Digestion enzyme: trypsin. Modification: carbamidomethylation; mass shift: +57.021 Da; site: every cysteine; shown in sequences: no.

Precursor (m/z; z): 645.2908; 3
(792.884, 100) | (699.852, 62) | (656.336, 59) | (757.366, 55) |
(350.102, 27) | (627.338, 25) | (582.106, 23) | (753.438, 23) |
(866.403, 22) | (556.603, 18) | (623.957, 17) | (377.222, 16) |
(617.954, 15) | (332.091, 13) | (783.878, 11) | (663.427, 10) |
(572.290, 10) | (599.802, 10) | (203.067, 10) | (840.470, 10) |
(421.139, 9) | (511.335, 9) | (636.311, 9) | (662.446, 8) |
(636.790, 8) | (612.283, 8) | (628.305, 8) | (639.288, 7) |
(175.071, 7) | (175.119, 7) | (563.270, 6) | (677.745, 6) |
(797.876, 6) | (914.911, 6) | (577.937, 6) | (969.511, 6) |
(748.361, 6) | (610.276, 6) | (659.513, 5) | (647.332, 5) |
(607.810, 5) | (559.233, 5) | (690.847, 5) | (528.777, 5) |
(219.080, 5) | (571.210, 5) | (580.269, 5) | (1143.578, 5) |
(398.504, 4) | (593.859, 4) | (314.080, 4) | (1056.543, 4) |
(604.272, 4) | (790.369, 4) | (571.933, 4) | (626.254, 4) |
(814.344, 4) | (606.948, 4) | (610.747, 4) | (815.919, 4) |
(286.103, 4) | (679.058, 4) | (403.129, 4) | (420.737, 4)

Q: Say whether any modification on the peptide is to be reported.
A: Yes, the following: oxidation on M3.

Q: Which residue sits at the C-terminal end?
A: Residue: arginine (R).

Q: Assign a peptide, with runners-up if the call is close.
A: {"DSM[Oxidation]ADSPASSESPAGPQKR": "99%"}

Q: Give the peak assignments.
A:
175.071 → a2
175.119 → y1
203.067 → b2
219.080 → internal M[Oxidation]A
286.103 → b3-64
332.091 → b3-18
350.102 → b3
377.222 → y7^2
403.129 → b4-18
420.737 → y8^2
421.139 → b4
528.777 → y10^2
559.233 → internal PASSES
572.290 → y11^2
577.937 → y17^3
606.948 → y18^3
607.810 → y12^2
623.957 → precursor-64^3
639.288 → precursor-18^3
647.332 → y13-18^2
656.336 → y13^2
690.847 → y14-18^2
699.852 → y14^2
748.361 → y15-18^2
753.438 → y7
757.366 → y15^2
783.878 → y16-18^2
792.884 → y16^2
840.470 → y8
866.403 → y17^2
969.511 → y9
1056.543 → y10
1143.578 → y11